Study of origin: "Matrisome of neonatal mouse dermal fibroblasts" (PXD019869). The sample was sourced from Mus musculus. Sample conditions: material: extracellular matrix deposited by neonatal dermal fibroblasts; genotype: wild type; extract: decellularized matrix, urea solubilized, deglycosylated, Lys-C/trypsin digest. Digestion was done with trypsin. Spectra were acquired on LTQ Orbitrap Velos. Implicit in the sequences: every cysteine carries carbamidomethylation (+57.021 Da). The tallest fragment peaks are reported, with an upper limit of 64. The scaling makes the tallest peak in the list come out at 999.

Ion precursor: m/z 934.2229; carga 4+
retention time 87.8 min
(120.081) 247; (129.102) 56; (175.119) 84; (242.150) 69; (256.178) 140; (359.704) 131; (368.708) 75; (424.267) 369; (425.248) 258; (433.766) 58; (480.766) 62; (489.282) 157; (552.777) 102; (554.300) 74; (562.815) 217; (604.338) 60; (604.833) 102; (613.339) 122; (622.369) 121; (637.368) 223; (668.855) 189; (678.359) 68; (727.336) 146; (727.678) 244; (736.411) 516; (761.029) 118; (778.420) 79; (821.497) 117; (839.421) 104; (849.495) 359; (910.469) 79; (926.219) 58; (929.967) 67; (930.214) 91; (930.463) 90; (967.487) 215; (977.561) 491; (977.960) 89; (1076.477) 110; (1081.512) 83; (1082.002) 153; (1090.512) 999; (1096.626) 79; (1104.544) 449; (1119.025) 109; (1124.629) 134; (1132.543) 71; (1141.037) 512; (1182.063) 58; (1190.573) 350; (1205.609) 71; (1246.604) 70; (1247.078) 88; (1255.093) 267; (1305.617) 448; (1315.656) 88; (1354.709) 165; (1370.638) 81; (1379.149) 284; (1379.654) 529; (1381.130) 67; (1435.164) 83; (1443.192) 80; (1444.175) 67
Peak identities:
120.081 b(2)-NH3++
175.119 y(1)+
242.150 LQ internal
256.178 b(2)+
359.704 b(7)-H2O++
368.708 b(7)++
424.267 b(4)+
425.248 b(8)++
480.766 b(9)-NH3++
489.282 b(9)++
552.777 y(10)++
554.300 b(10)-NH3++
562.815 b(10)++
604.338 b(11)-H2O++
613.339 b(11)++
622.369 b(6)+
637.368 y(5)+
668.855 b(12)-H2O++
736.411 b(7)+
761.029 y(20)+++
821.497 a(8)+
839.421 y(7)+
849.495 b(8)+
910.469 y(8)+
929.967 precursor-NH3++++
930.214 precursor-NH3++++ isotope
930.463 precursor-NH3++++ 2nd isotope
967.487 y(9)+
977.561 b(9)+
1081.512 y(19)-H2O++
1082.002 y(19)-NH3++
1090.512 y(19)++
1096.626 a(10)+
1104.544 y(10)+
1124.629 b(10)+
1141.037 y(20)++
1182.063 y(21)-NH3++
1190.573 y(21)++
1255.093 y(22)++
1305.617 y(23)++
1315.656 b(23)++
1354.709 b(12)+
1370.638 y(24)-NH3++
1379.149 y(24)++
1379.654 y(24)++ isotope
1443.192 y(25)++
Putative peptide: RVPAPTNLQFTEVTPESFRGTWDHGASDVSLYR
Probability correct: 90%
Other candidates: none
Mods: none
Formula: C166H249N47O52
Calculated monoisotopic mass: 3732.8285 Da
Explained intensity: 86%
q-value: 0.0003
Protein's organism: Mus musculus
Observed mass: 3732.862 Da
Order not shown by the fragments: R1-V2, P3-A4, P5-T6, P15-D23, S27-D28, V29-Y32